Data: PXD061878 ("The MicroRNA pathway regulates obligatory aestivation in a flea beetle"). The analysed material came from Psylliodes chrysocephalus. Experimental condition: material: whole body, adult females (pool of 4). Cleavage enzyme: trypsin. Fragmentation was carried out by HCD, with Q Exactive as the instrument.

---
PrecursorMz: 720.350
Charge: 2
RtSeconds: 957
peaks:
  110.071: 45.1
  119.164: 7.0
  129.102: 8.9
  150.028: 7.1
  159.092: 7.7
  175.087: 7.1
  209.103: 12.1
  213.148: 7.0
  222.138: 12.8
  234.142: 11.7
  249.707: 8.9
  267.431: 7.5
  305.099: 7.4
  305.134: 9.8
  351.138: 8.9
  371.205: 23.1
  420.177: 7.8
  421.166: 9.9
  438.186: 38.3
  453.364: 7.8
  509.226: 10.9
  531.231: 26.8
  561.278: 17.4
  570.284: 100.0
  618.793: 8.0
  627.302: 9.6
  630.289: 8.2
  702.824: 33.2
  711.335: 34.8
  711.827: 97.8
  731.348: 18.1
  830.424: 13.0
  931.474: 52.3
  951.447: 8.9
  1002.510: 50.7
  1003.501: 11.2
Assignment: WNHATVTVC(cam)HSK [0.99]
Formula: C62H94N20O18S | Calculated mass: 1438.6776 Da | Intensity explained: 80% | Bonds covered: 9 of 11 | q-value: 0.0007 | Order taken from the database: T7-V8, S11-K12
Labelled peaks:
| m/z | ion |
|---|---|
| 110.071 | imm. H |
| 129.102 | y1-H2O |
| 159.092 | imm. W |
| 209.103 | int HA |
| 234.142 | y2 |
| 371.205 | y3 |
| 420.177 | b3-H2O |
| 421.166 | b3-NH3 |
| 438.186 | b3 |
| 509.226 | b4 |
| 531.231 | y4 |
| 561.278 | y10-H2O^2 |
| 570.284 | y10^2 |
| 618.793 | y11-NH3^2 |
| 627.302 | y11^2 |
| 711.335 | precursor-H2O^2 |
| 711.827 | precursor-NH3^2 |
| 731.348 | y6 |
| 830.424 | y7 |
| 931.474 | y8 |
| 1002.510 | y9 |